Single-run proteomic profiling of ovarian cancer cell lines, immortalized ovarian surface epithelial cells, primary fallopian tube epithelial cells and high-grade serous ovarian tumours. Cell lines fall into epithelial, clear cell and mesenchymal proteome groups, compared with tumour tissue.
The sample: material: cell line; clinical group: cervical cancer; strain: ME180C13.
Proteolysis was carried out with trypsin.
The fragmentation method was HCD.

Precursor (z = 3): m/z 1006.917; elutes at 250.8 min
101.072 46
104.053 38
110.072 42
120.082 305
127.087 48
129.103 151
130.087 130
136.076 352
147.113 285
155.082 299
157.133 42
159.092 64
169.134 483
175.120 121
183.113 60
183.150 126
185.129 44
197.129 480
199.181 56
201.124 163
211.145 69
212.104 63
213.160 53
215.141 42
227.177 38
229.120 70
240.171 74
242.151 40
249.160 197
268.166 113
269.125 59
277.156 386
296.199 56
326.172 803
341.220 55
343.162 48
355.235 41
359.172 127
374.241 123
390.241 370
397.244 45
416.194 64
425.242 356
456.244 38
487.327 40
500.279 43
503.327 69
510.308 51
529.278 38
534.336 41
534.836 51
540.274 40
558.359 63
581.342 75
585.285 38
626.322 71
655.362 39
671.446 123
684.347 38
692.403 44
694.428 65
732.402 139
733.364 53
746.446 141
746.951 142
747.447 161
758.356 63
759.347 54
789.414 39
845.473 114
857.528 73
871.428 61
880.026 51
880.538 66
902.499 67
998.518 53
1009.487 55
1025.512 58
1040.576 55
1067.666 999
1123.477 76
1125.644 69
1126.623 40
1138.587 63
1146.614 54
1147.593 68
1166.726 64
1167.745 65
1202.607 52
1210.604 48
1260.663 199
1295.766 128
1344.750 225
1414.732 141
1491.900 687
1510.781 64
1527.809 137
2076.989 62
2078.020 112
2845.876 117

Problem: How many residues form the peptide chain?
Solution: A total of 28 residues.

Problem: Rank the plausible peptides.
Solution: IYLIGGDLGPFNPGLPVEVPLWLAINLK
Assignment confidence: high

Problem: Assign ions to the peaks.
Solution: 120.082: imm F, 127.087: internal GP-CO, 129.103: y(1)-H2O, 130.087: y(1)-NH3, 136.076: imm Y, 147.113: y(1), 155.082: internal GP, 157.133: internal LA-CO, 159.092: imm W, 169.134: internal PV-CO, 183.150: internal LP-CO, 185.129: internal LA, 197.129: internal PV, 199.181: internal LI-CO, 201.124: internal DL-CO, 211.145: internal LP, 212.104: internal NP, 227.177: internal LI, 229.120: internal DL, 249.160: a(2), 268.166: internal LGP, 269.125: internal NPG, 277.156: b(2), 326.172: internal PVE, 341.220: internal INL, 343.162: internal IGGD, 359.172: internal PFN, 374.241: y(3), 390.241: b(3), 416.194: internal GPFN, 425.242: internal PVEV, 487.327: y(4), 503.327: b(4), 510.308: internal PLWL, 534.336: y(9)²⁺, 534.836: y(9)²⁺ M+1, 558.359: y(5), 581.342: internal PLWLA, 671.446: y(6), 694.428: internal PLWLAI, 732.402: b(7), 746.446: y(13)²⁺, 746.951: y(13)²⁺ M+1, 747.447: y(13)²⁺ M+2, 845.473: b(8), 857.528: y(7), 880.026: y(16)²⁺, 902.499: b(9), 1067.666: y(9), 1146.614: b(11), 1166.726: y(10), 1260.663: b(12), 1295.766: y(11), 1414.732: b(14), 1491.900: y(13), 1510.781: b(15)-NH3, 1527.809: b(15)

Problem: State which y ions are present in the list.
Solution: y1, y3, y4, y5, y6, y7, y9, y10, y11, y13 and y16.

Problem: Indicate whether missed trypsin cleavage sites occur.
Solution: The peptide contains none.

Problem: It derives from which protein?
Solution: DNA replication complex GINS protein PSF2 (GINS2, Q9Y248), residues 26 to 53.

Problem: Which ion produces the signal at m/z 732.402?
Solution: The signal at m/z 732.402 is annotated b(7): the first 7 residues (IYLIGGD), charge 1+.